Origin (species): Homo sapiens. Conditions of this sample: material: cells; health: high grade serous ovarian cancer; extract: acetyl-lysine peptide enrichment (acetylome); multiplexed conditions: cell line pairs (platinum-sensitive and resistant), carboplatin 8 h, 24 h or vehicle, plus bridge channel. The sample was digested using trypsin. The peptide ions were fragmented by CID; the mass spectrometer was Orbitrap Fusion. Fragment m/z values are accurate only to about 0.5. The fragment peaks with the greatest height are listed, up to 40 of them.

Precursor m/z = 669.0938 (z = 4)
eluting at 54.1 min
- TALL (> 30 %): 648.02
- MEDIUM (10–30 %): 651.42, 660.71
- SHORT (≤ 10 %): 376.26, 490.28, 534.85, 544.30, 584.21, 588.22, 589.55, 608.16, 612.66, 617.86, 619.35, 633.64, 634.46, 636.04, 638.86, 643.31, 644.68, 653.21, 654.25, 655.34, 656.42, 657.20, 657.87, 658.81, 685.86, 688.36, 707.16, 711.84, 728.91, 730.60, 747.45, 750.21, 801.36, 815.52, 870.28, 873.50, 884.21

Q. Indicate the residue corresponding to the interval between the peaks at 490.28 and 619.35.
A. Delta = 129.07; match: glutamate (E) (residue mass 129.04).

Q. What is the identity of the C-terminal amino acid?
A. Lysine, i.e. K.

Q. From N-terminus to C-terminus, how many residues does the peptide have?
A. Residues: 17.

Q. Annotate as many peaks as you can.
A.
ion	m/z
y1 +K[TMT6plex]	376.26
y2 +N	490.28
y3 +E	619.35
y9++	711.84
y11++ +C[Carbamidomethyl]Y	873.50
b4	655.34
b11++	815.52
b4 isotope	656.42

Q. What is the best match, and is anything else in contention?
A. [TMT6plex]-QLIALC[Carbamidomethyl]C[Carbamidomethyl]YHAK[Acetyl]HC[Carbamidomethyl]QENK[TMT6plex]
Confidence in the match: 99%

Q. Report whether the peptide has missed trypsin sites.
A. Zero missed sites.

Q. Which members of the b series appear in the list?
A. b4 and b11.